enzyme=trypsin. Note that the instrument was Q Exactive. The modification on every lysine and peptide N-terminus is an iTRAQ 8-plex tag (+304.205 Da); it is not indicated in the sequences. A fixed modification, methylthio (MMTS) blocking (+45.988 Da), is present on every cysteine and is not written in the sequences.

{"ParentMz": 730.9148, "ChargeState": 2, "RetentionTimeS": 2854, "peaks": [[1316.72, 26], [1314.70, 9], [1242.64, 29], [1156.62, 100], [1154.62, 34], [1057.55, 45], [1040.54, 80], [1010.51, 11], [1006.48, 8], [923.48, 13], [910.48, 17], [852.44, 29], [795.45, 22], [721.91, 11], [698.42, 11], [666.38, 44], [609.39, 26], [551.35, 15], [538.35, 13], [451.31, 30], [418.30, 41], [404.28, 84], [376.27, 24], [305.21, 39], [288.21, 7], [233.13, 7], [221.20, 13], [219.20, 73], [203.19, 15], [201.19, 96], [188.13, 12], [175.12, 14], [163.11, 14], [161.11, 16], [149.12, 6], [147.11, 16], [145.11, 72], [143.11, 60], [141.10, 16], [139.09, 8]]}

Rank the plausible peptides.
VFDADASK
Reliability: firm
Other possibilities: none close

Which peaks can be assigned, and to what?
305.21 [intact tag]; 404.28 [b1]; 538.35 [y2]; 551.35 [b2]; 609.39 [y3]; 666.38 [b3]; 721.91 [p-H2O++]; 795.45 [y5]; 852.44 [b5]; 910.48 [y6]; 923.48 [b6]; 1010.51 [b7]; 1057.55 [y7]

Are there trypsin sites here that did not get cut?
Missed sites: 0.